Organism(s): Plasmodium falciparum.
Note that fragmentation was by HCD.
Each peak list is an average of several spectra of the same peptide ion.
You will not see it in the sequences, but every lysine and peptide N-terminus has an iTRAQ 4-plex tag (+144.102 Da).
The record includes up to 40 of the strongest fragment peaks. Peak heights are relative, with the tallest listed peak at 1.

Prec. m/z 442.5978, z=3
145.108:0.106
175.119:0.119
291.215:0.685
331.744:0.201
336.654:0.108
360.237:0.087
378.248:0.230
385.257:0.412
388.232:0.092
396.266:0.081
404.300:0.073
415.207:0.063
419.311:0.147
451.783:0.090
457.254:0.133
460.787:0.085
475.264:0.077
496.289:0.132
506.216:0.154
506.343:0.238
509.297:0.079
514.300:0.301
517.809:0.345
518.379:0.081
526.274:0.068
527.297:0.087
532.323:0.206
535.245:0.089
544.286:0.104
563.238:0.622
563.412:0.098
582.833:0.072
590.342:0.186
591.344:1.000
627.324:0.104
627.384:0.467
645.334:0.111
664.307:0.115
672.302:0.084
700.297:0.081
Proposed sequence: FNEEVKK
Confidence: high, 99%
Alternatives: n/a
Modified residues: only the fixed ones
Chemical formula: C52[13C]9H100N13[15N]3O16
Calculated mass: 1324.7716 Da
Share of listed intensity explained: 24%
Marked peaks: tag ion (145.108), y1 (291.215), y3 2+ (331.744), y4 2+ (396.266), y5-H2O 2+ (451.783), y5 2+ (460.787), y6 2+ (517.809), y2 (563.412), b4 (664.307)